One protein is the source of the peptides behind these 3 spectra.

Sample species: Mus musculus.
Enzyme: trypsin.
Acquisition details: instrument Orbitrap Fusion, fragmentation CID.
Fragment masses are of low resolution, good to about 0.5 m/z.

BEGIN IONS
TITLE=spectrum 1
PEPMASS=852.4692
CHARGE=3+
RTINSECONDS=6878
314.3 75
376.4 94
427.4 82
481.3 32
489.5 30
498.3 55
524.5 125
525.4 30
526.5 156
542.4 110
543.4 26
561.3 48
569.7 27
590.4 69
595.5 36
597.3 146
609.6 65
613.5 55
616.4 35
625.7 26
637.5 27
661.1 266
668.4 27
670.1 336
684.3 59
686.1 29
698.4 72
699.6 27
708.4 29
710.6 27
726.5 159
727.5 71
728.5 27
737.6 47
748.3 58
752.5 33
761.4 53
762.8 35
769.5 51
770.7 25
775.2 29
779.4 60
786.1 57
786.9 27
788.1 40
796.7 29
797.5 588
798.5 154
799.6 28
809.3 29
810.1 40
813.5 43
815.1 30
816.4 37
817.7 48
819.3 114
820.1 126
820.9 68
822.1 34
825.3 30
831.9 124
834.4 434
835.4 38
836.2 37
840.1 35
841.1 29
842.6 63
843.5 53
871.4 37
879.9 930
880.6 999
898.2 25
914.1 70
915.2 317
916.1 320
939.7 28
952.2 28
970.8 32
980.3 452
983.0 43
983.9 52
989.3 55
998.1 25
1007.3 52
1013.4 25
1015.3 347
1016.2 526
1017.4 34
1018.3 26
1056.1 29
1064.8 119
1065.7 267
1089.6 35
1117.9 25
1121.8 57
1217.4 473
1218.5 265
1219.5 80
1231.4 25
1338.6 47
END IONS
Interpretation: AELLVAEAPSK[TMT6plex]PIM[Oxidation]VTVEEQR
How sure: confident
Other contenders: none close
Peak assignments: 561.3 (y(4)); 761.4 (y(6) +TV); 1217.4 (y(10)); 788.1 (y(11)²⁺ +K[TMT6plex]); 831.9 (y(12)²⁺ +S); 879.9 (y(13)²⁺ +P); 915.2 (y(14)²⁺ +A); 980.3 (y(15)²⁺ +E); 1015.3 (y(16)²⁺ +A); 1121.8 (y(18)²⁺ +LV); 314.3 (b(3) +AEL); 427.4 (b(4) +L); 526.5 (b(5) +V); 597.3 (b(6) +A); 726.5 (b(7) +E); 797.5 (b(8) +A); 670.1 (b(11)²⁺ +PSK[TMT6plex]); 661.1 (b(11)-H2O²⁺); 727.5 (b(7) isotope); 798.5 (b(8) isotope); 1218.5 (y(10) isotope)

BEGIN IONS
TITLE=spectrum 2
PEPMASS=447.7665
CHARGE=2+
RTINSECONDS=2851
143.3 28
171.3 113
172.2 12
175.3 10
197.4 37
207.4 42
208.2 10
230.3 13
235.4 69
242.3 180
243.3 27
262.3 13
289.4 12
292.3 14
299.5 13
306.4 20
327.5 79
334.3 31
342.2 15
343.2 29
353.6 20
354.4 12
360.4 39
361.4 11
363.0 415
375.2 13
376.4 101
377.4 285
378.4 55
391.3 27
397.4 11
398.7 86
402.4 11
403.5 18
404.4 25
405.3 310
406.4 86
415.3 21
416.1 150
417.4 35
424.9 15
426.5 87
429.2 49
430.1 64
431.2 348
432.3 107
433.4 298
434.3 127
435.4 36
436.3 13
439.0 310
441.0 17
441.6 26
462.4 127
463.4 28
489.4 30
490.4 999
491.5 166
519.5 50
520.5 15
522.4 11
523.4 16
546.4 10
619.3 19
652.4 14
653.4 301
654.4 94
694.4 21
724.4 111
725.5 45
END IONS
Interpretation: VAAYGGK[TMT6plex]
How sure: confident
Other contenders: none close
Peak assignments: 376.4 (y(1) +K[TMT6plex]); 433.4 (y(2) +G); 490.4 (y(3) +G); 653.4 (y(4) +Y); 724.4 (y(5) +A); 363.0 (y(5)²⁺); 171.3 (b(2) +VA); 242.3 (b(3) +A); 405.3 (b(4) +Y); 462.4 (b(5) +G); 415.3 (y(2)-H2O); 143.3 (a(2)); 439.0 (parent-H2O²⁺); 406.4 (b(4) isotope); 463.4 (b(5) isotope); 491.5 (y(3) isotope); 654.4 (y(4) isotope); 725.5 (y(5) isotope)

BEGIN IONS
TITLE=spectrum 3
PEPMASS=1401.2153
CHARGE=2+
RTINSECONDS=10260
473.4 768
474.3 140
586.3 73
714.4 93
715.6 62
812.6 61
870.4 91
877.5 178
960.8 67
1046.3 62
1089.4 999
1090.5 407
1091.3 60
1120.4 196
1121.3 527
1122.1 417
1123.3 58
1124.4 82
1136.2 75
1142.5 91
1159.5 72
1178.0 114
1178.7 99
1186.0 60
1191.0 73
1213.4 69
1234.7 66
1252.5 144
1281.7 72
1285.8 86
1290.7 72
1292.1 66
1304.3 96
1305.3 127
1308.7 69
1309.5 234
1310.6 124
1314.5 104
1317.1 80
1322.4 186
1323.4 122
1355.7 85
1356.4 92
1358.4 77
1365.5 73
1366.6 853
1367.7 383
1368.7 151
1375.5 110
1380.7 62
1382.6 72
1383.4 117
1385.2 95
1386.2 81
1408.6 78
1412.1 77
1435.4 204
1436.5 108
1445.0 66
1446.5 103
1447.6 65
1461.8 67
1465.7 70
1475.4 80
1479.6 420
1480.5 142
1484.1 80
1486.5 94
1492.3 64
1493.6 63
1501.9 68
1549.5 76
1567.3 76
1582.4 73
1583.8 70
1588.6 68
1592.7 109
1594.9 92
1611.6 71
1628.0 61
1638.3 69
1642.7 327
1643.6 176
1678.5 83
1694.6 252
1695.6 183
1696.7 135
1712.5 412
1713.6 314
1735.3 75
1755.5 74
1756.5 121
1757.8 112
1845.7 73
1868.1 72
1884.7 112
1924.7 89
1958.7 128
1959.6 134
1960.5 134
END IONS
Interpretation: FQGLDLNEELYLGGYPDYGAIPK[TMT6plex]
How sure: confident
Other contenders: none close
Peak assignments: 586.3 (y(3) +IPK[TMT6plex]); 714.4 (y(5) +GA); 877.5 (y(6) +Y); 1089.4 (y(8) +PD); 1252.5 (y(9) +Y); 1309.5 (y(10) +G); 1366.6 (y(11) +G); 1479.6 (y(12) +L); 1642.7 (y(13) +Y); 1884.7 (y(15) +EL); 1121.3 (y(18)²⁺ +LNE); 1178.7 (y(19)²⁺ +D); 1046.3 (b(9)); 1159.5 (b(10) +L); 1322.4 (b(11) +Y); 1435.4 (b(12) +L); 1549.5 (b(14) +GG); 1712.5 (b(15) +Y); 1924.7 (b(17) +PD); 1461.8 (y(12)-H2O); 1305.3 (b(11)-NH3); 1694.6 (b(15)-H2O); 1090.5 (y(8) isotope); 1310.6 (y(10) isotope); 1323.4 (b(11) isotope); 1367.7 (y(11) isotope); 1436.5 (b(12) isotope); 1480.5 (y(12) isotope); 1643.6 (y(13) isotope); 1713.6 (b(15) isotope)

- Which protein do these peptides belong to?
  Basement membrane-specific heparan sulfate proteoglycan core protein (Hspg2, Q05793).